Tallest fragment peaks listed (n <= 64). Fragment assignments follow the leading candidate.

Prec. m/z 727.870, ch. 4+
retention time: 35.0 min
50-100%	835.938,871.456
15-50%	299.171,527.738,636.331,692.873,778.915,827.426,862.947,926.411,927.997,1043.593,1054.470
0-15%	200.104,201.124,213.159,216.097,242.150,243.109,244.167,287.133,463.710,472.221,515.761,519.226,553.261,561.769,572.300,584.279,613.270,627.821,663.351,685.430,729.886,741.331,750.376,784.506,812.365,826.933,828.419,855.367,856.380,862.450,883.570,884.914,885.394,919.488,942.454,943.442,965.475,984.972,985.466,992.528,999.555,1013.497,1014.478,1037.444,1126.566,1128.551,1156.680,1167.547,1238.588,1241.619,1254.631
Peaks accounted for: y10(2+) (515.761) | y11(2+) (572.300) | y12(2+) (636.331) | y13(2+) (692.873) | y15(2+) (778.915) | y16(2+) (835.938) | y17(2+) (871.456) | y18(2+) (927.997) | b3 (200.104) | b6 (613.270) | b7 (741.331) | b8 (812.365) | b9 (926.411) | b9(2+) (463.710) | b10 (1054.470) | b10(2+) (527.738) | b11 (1167.547) | b11(2+) (584.279) | b12 (1238.588) | y8-18 (827.426) | y9-17 (942.454) | y11-17 (1126.566) | y12-17 (1254.631) | y12-17(2+) (627.821) | y16-18(2+) (826.933) | y17-18(2+) (862.450) | y17-17(2+) (862.947) | y18-17(2+) (919.488) | b10-17 (1037.444) | b10-17(2+) (519.226) | internal NT (216.097) | internal QI (242.150) | internal NQ (243.109) | internal ANT (287.133) | internal IAN (299.171)
Suggested sequence: AGAFEHQANQIANTAIQLANAGGNTNRR
ID confidence: very likely
Formula: C120H194N44O41
Calculated mass: 2907.4448 Da
Bonds covered: 13 of 27
Observed mass: 2907.451 Da
Residues whose order the peaks leave open: A1-A3, F4-H6, T14-A15, A19-R28

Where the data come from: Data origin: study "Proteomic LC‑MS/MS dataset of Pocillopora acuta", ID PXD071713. The sample was prepared from Pocillopora acuta. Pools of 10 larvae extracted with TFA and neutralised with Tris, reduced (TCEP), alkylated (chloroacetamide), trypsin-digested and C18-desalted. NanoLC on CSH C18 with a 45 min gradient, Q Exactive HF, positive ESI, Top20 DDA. The sample: material: whole larvae (pool of 10); time: planula larva. The protease here was trypsin. For these measurements the instrument was Q Exactive HF and fragmentation was done by HCD.